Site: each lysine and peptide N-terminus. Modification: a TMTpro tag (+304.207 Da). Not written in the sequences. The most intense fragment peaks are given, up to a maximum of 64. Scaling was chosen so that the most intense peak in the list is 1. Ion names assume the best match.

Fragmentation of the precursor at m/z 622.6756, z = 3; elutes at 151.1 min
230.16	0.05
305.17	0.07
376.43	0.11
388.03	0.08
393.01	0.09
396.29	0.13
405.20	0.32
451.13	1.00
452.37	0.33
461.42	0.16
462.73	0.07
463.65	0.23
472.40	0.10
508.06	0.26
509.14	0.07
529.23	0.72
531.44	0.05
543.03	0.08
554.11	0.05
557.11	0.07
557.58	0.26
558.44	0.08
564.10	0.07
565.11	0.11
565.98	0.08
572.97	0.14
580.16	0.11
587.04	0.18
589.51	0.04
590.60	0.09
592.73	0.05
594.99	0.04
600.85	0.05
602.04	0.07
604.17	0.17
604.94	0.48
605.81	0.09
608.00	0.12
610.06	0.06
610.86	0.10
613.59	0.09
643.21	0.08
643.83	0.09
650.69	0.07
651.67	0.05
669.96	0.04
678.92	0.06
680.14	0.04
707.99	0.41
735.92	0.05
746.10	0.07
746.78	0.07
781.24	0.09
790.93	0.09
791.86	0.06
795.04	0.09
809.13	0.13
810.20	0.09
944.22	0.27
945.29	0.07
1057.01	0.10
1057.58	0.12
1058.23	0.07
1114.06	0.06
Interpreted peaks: 451.13 (y1 +K), 508.06 (y2 +G), 376.43 (y4^2 +ED), 809.13 (y5 +G), 405.20 (y5^2), 461.42 (y6^2 +I), 543.03 (y7^2 +Y), 781.24 (b4), 944.22 (b5 +Y), 1057.58 (b6 +I), 529.23 (b6^2), 557.58 (b7^2 +G), 463.65 (b5-H2O^2), 707.99 (y10^2 or b10^2), 509.14 (y2 M+1), 945.29 (b5 M+1)
Best hit: FDLTYIGEDGK (99%)
Mods: only the fixed ones
Elemental formula: C73[13C]14H134N14[15N]4O26
Calculated mass: 1865.0068 Da
Precursor mass error: -1.0 ppm
Bond coverage: 6 of 10
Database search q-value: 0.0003

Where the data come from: Species of origin: Bacillus phage SPO1. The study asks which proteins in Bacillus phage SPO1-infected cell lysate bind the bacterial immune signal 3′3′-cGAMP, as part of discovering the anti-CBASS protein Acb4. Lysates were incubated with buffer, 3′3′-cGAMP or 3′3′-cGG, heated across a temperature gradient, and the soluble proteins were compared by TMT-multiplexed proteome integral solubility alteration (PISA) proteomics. Conditions of this sample: material: phage-infected cell lysate; extract: soluble protein after heat treatment (PISA); multiplexed conditions: buffer control, 3′3′-cGAMP 200 µM, 3′3′-cGG 200 µM; heat gradient 48–58 °C. Enzymatic digestion was performed using trypsin. Precursors were fragmented using CID; instrument: Orbitrap Eclipse. Fragments were measured at unit resolution, so match them within 0.5 m/z.